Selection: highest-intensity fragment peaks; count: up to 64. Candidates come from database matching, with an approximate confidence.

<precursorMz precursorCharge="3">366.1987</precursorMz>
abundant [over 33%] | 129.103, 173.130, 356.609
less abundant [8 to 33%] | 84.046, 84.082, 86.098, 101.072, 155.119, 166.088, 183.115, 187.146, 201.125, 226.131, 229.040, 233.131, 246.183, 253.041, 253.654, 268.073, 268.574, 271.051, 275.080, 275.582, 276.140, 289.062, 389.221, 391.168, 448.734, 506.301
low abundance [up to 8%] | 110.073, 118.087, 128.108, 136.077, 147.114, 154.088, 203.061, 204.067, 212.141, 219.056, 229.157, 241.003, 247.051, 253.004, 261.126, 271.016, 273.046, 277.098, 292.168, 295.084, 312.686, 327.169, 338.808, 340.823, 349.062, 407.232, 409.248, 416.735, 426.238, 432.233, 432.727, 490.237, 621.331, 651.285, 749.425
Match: TVM(ox)KDPYKV
How sure: confident
Monoisotopic mass: 1095.5634 Da
Matched intensity: 35%
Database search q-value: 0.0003
Protein match: Nucleolar GTP-binding protein 2 (GNL2, Q13823)
Position in protein: 101-109
Interpreted peaks: immonium K-17 at 84.08, y1 at 118.09, immonium Y at 136.08, a2 at 173.13, b2-18 at 183.12, b2 at 201.13, y2-17 at 229.16, y2 at 246.18, y4^2+ at 253.65, int PYK at 389.22, int M(ox)KD at 391.17, y3 at 409.25, y7-64^2+ at 416.74, y7^2+ at 448.73, int VM(ox)KD at 490.24, y4 at 506.30, y5 at 621.33, y6 at 749.43

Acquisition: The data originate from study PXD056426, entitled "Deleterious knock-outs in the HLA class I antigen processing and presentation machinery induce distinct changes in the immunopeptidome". Sample organism: Homo sapiens. Experimental condition: strain: HAP1; material: cultured cells; extract: HLA class I immunopeptides (W6/32 immunoprecipitation). Digestion enzyme: none used. The fragmentation method was HCD, and the measurements were made on Q Exactive HF.